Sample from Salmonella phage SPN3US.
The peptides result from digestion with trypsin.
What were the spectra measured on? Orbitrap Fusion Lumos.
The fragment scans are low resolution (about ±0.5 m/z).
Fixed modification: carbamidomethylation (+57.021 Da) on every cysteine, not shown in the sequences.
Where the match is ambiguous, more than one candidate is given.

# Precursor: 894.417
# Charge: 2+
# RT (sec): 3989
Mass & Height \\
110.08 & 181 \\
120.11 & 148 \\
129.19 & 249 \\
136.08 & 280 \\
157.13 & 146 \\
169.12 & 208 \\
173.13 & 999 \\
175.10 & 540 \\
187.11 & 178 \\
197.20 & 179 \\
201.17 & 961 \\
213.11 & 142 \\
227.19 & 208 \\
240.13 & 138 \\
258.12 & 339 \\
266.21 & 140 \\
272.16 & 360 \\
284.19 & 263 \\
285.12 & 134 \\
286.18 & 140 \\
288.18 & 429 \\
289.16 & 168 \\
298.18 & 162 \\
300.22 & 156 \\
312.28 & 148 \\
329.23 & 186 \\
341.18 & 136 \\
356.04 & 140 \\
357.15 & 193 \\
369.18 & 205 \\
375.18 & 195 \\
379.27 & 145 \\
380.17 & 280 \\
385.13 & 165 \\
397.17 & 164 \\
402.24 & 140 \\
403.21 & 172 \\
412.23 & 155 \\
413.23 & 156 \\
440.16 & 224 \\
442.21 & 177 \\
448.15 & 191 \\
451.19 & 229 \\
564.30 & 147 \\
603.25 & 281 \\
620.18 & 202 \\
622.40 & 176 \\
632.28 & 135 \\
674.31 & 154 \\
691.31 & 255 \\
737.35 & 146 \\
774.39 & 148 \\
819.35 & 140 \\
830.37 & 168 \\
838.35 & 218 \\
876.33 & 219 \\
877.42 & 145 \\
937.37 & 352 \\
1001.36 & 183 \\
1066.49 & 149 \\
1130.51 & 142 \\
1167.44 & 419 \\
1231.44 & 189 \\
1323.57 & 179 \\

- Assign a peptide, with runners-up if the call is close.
  TVAEGVTEYM(+15.99)AW(+31.99)LNR
Posterior probability: 0.90
Also possible: none

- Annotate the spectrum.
  136.08 = imm(Y); 157.13 = y1-H2O; 173.13 = a2; 175.10 = y1; 201.17 = b2; 272.16 = b3; 289.16 = y2; 402.24 = y3; 440.16 = b5-H2O; 603.25 = y4-NH3; 620.18 = y4; 674.31 = y5-NH3; 691.31 = y5; 838.35 = y6; 1001.36 = y7; 1130.51 = y8; 1231.44 = y9

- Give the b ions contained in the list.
  b2 and b3.

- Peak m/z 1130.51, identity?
  m/z: 1130.51 | Ion: y8 | Description: the last 8 residues (EYMAWLNR), charge 1+

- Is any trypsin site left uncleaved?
  None present.

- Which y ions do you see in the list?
  y1, y2, y3, y4, y5, y6, y7, y8 and y9.